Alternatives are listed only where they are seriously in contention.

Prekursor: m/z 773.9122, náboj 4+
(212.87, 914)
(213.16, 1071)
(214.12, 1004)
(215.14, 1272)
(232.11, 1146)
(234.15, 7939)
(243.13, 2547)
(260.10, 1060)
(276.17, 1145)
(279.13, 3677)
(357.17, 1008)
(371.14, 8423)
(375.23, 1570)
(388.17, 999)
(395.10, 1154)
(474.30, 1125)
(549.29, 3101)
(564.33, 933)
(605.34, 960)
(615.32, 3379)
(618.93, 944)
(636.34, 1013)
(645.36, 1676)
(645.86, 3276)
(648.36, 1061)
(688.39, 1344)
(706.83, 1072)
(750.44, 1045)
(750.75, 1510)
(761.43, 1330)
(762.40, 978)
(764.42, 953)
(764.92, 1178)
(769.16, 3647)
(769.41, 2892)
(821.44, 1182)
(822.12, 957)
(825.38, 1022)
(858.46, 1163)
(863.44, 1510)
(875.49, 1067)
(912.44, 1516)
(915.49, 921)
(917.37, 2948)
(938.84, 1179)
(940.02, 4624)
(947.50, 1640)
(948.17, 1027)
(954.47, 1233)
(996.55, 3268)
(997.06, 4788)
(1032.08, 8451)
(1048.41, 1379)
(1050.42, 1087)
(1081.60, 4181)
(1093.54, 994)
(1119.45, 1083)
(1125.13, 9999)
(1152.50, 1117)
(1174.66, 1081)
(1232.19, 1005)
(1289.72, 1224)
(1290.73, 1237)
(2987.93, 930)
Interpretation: QMQLENVSVALEFLDRESIKLVSIDSK at M+1
Reliability: 85%
Close rivals: QMQLEN[+0.9840]VSVALEFLDRESIKLVSIDSK, 5%
Modifications: none
Formula: C135H227N35O45S
Neutral mass: 3091.620 Da (M+1 peak)
Order taken from the database: Q1-M2, L4-E5, F13-K20, S23-D25, S26-K27
Explained peaks (first sequence): 213.16 = LV internal | 214.12 = NV internal | 215.14 = LE-CO internal | 232.11 = a2 | 234.15 = y2 | 243.13 = LE internal | 260.10 = b2 | 357.17 = LEN internal | 371.14 = b3-NH3 | 388.17 = b3 | 549.29 = y5 | 648.36 = y6 | 688.39 = y18^3 | 761.43 = y7 | 769.16 = precursor-H2O^4 | 769.41 = precursor-NH3^4 | 821.44 = y22^3 | 825.38 = b7-H2O | 875.49 = y15^2 | 912.44 = b8-H2O | 940.02 = y16^2 | 996.55 = y17^2 | 997.06 = y17^2 M+1 | 1032.08 = y18^2 | 1081.60 = y19^2 | 1093.54 = b19-NH3^2 | 1125.13 = y20^2 | 1174.66 = y21^2

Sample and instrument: Taxon: Homo sapiens. Conditions of this sample: material: lung tissue; clinical group: lung adenocarcinoma tumor; method: nanoLC-MS/MS, Q Exactive Plus, data-dependent, label-free. The protein sample was treated with trypsin for digestion. MS/MS fragmentation: HCD.